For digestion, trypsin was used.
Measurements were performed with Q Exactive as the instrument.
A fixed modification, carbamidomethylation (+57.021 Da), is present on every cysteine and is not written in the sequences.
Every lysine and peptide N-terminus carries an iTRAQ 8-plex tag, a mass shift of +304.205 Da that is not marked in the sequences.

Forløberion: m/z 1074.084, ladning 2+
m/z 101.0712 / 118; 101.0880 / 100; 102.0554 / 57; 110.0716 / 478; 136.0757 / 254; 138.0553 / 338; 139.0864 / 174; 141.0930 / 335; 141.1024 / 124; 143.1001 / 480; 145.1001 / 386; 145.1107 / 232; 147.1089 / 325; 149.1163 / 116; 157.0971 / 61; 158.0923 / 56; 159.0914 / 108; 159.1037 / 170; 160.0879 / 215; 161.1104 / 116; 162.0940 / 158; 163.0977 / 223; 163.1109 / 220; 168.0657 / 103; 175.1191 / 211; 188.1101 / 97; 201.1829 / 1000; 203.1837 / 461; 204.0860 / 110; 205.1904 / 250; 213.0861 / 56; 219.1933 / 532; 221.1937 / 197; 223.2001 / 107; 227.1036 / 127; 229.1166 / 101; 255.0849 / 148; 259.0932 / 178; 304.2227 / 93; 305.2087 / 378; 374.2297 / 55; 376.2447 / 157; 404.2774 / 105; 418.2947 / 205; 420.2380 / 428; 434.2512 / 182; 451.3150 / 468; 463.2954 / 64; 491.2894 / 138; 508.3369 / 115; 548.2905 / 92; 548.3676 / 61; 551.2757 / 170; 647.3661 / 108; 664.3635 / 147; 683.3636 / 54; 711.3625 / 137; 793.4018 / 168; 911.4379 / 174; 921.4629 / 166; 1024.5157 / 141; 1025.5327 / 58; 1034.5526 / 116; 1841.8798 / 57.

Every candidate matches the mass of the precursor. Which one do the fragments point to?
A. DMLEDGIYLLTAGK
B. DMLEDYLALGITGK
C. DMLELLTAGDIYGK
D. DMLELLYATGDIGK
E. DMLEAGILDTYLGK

Candidate E.

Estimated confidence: 90%
Identified fragments: 102.0554 (imm. E), 136.0757 (imm. Y), 305.2087 (cleaved tag), 420.2380 (b1), 451.3150 (y1), 508.3369 (y2), 551.2757 (b2), 664.3635 (b3), 793.4018 (b4), 921.4629 (b6), 1034.5526 (b7)